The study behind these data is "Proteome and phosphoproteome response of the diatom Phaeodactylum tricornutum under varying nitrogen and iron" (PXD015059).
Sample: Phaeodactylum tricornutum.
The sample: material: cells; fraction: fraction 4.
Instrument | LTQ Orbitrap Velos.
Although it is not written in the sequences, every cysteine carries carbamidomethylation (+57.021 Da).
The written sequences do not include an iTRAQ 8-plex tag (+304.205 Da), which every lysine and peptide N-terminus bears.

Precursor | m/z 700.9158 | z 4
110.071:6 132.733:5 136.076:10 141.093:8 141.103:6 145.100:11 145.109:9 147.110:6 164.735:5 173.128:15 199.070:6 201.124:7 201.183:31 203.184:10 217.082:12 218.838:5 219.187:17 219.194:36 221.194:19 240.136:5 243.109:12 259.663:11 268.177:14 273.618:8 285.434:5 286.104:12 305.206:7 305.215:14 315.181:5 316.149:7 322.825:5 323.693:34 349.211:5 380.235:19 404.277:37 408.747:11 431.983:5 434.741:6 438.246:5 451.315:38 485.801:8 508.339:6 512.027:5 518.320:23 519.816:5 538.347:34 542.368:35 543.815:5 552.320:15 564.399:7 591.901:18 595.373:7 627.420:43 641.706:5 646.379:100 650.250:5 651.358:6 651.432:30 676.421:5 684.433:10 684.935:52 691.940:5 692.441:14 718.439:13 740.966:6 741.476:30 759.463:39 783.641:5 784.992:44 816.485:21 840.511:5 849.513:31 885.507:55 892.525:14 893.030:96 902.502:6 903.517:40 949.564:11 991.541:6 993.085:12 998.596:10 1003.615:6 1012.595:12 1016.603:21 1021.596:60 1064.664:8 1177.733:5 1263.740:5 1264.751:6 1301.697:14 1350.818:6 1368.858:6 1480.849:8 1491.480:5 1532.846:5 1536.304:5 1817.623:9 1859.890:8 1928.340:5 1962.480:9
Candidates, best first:
  VNQIGSISESIDAVKLSK (0.99)
Modifications: only the fixed ones
Chemical formula: C102[13C]21H214N31[15N]3O38
Precursor mass error: -4.7 ppm
Backbone bonds with an ion: 17 of 17
Peaks accounted for: 173.128 SI-CO internal; 199.070 SE-H2O internal; 201.124 SI internal; 217.082 SE internal; 243.109 NQ internal; 305.215 intact tag; 316.149 SID internal; 404.277 b1; 451.315 y1; 518.320 b2; 538.347 y2; 542.368 y4++; 591.901 y5++; 627.420 y6++; 646.379 b3; 651.432 y3; 676.421 y7-NH3++; 684.935 y7++; 718.439 DAVK internal; 741.476 y8++; 759.463 b4; 784.992 y9++; 816.485 b5; 840.511 y10-H2O++; 849.513 y10++; 885.507 b6-H2O; 893.030 y11++; 903.517 b6; 949.564 y12++; 993.085 y13++; 998.596 b7-H2O; 1012.595 y14-H2O++; 1016.603 b7; 1021.596 y14++; 1301.697 b10-H2O; 1368.858 y7